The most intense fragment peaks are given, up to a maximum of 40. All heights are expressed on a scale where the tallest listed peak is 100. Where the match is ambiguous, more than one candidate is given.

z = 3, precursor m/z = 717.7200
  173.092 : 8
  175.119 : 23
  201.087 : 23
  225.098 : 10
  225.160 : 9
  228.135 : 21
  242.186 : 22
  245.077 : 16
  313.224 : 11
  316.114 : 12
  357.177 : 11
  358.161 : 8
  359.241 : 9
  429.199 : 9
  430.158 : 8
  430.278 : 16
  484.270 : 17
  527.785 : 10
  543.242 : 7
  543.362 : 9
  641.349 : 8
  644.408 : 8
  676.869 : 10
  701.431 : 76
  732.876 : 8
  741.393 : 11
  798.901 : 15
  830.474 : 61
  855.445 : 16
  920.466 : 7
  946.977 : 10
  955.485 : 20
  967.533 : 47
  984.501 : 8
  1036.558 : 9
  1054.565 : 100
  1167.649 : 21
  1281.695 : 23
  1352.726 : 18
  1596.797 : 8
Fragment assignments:
701.431  y7
830.474  y8
967.533  y9
201.087  int(AE)
175.119  y1
242.186  b2
228.135  int(NI)
955.485  y18²⁺
484.270  y9²⁺
855.445  y16²⁺
430.278  y4
798.901  y15²⁺
313.224  b3
946.977  y18-NH3²⁺
359.241  y3
543.362  y5
225.160  b2-NH3
173.092  int(AE-CO)
644.408  y6
1596.797  y15
Interpretation: LKAELEESNIGHEGTLAALR (very strong)
Precursor error: +2.3 ppm; Intensity explained: 57%; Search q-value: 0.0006; Observed mass: 2150.138 Da

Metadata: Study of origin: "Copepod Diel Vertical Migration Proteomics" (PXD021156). The sample: organism: Pleuromamma xiphias; material: whole body (single copepod); setting: open ocean, subtropical Atlantic, plankton tow. Protease for the digest: trypsin. Instrument used: Q Exactive. Fragmentation used: HCD.